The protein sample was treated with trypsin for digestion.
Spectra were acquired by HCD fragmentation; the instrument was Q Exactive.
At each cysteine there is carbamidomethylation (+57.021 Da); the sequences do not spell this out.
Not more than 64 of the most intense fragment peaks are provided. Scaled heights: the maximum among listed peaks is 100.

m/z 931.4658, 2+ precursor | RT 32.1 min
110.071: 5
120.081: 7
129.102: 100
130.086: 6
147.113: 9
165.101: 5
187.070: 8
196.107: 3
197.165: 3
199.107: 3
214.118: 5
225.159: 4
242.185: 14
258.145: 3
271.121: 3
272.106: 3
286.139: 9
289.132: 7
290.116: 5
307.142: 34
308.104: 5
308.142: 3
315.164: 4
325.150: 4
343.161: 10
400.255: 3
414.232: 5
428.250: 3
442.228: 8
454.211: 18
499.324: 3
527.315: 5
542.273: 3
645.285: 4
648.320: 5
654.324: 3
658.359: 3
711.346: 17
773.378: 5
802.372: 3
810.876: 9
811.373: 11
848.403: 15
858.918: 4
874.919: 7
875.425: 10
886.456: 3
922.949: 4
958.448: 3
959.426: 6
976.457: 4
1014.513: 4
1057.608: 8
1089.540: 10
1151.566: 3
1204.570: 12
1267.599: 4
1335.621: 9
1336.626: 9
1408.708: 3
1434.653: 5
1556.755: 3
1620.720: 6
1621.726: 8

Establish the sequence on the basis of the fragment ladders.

For the precursor at m/z 931.4658 in charge state 2+, the neutral mass is 1860.917 Da.

y series, read from the C-terminus, beginning at water plus a proton (19.018):
y1 147.113: +128.095 = K
y2 307.142: +160.029 = C(+57.02)
y3 454.211: +147.069 = F
y5 654.324: +200.113 = a gap that may be L/I + S, or T + V (this step gives no order)
y6 711.346: +57.022 = G
y7 848.403: +137.057 = H
y8 976.457: +128.054 = Q
y9 1089.540: +113.083 = L/I
y10 1204.570: +115.030 = D
y11 1335.621: +131.051 = M
From the last y ion up to MH+: 526.30 = a gap that this step does not resolve

The b ladder begins at 1.007 (a proton) and is read from the N-terminus:
b2 242.185: +241.178 = a gap that may be K + L/I (this step gives no order)
b? 428.250: +186.065 = a gap that may be W, or A + D, or E + G (this step gives no order)
b? 527.315: +99.065 = V
b? 658.359: +131.044 = M
b? 773.378: +115.019 = D
b? 886.456: +113.078 = L/I
b? 1014.513: +128.057 = Q
b? 1151.566: +137.053 = H
b? 1408.708: +257.142 = a gap that may be E + K, or R + T (this step gives no order)
Beyond the last b ion, up to the whole peptide (MH+, less water): 435.21 = a gap that this step does not resolve

These singly charged ions give only part of the sequence: [241.178 Da][186.065 Da]VMDLQHG[200.113 Da]FCK. Each L may be isoleucine.

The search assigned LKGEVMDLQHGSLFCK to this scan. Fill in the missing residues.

LK accounts for the 241.178 gap (calc. 241.179).
GE accounts for the 186.065 gap (calc. 186.064).
SL accounts for the 200.113 gap (calc. 200.116).
Calculated mass 1860.923 Da; observed 1860.917 Da.

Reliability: almost certain, 99%
Fragment matches: {"imm(H)": 110.071, "imm(F)": 120.081, "y1-H2O": 129.102, "y1-NH3": 130.086, "y1": 147.113, "int GE": 187.070, "b2-NH3": 225.159, "b2": 242.185, "int GSL": 258.145, "int GEV": 286.139, "y2-H2O": 289.132, "y2-NH3": 290.116, "y2": 307.142, "int FC": 308.104, "int KGE": 315.164, "a4": 400.255, "int KGEV": 414.232, "b4": 428.250, "y3": 454.211, "a5": 499.324, "b5": 527.315, "b12^2": 648.320, "y5": 654.324, "b6": 658.359, "y6": 711.346, "b7": 773.378, "y14-NH3^2": 802.372, "y14^2": 810.876, "y14^2 13C": 811.373, "y7": 848.403, "y15^2": 874.919, "y15^2 13C": 875.425, "b8": 886.456, "parent-NH3^2": 922.949, "y8-H2O": 958.448, "y8-NH3": 959.426, "y8": 976.457, "b9": 1014.513, "y9": 1089.540, "b10": 1151.566, "y10": 1204.570, "y11": 1335.621, "y11 13C": 1336.626, "b13": 1408.708, "y12": 1434.653, "y14": 1620.720, "y14 13C": 1621.726}